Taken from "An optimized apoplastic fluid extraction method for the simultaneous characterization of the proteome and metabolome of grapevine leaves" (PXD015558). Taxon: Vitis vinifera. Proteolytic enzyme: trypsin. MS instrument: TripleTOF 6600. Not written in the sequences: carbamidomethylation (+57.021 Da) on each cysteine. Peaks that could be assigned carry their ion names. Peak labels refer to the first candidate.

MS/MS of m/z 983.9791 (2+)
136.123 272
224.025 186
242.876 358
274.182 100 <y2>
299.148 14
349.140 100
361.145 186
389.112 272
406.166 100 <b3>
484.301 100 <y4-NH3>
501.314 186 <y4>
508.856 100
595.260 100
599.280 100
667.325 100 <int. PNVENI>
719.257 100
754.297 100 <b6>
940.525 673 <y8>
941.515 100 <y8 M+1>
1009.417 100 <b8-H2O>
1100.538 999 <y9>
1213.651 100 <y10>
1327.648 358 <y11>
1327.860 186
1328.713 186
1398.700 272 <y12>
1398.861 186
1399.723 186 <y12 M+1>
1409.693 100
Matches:
1. QNYYANICPNVENIVR, probability 0.99
Molecular formula: C85H131N25O27S; Calculated monoisotopic mass: 1965.9367 Da; Mass error: +3.5 ppm; Intensity explained: 59%; Bonds covered: 8 of 15; Observed mass: 1965.944 Da; Residues whose order the peaks leave open: Q1-Y3, P9-E12, N13-I14, V15-R16